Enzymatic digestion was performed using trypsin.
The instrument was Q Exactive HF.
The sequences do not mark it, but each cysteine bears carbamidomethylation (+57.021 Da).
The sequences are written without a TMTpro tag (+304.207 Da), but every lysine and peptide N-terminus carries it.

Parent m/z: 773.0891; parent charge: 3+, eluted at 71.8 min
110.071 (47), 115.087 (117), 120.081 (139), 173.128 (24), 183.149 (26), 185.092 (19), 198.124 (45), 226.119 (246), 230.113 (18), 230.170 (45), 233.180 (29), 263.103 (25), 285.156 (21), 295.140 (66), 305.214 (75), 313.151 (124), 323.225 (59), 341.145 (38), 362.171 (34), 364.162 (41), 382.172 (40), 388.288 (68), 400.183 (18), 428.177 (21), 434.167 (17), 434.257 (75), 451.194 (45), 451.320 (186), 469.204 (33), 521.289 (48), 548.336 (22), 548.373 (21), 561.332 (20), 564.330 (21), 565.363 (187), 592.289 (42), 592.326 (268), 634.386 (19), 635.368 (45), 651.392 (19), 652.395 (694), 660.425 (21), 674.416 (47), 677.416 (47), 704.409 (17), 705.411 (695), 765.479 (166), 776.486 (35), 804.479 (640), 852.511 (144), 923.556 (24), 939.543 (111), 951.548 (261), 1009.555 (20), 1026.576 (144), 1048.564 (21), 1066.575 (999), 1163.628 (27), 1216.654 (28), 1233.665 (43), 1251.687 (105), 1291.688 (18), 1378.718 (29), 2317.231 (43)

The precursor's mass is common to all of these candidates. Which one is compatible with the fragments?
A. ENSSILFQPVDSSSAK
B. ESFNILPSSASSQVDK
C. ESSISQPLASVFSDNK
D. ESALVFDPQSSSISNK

Candidate D. In terms of matched b and y ions, the counts are 2 for A, 3 for B, 4 for C and 18 for D.

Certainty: almost certain
Peak annotations: imm F (120.081), int(PQ-CO) (198.124), int(PQ) (226.119), int(FD) (263.103), int(PQS-H2O) (295.140), tag ion (305.214), int(PQS) (313.151), int(DPQ) (341.145), int(VFD) (362.171), int(PQSS) (400.183), int(DPQS) (428.177), b(1) (434.257), y(1) (451.320), b(2) (521.289), y(2)-NH3 (548.336), a(3) (564.330), y(2) (565.363), b(3) (592.326), y(3)-H2O (634.386), y(3)-NH3 (635.368), y(3) (652.395), a(4) (677.416), b(4) (705.411), y(4) (765.479), a(5) (776.486), b(5) (804.479), y(5) (852.511), a(6) (923.556), y(6) (939.543), b(6) (951.548), y(7)-NH3 (1009.555), y(7) (1026.576), b(7)-H2O (1048.564), b(7) (1066.575), b(8) (1163.628), y(9) (1251.687), b(9) (1291.688), b(10) (1378.718)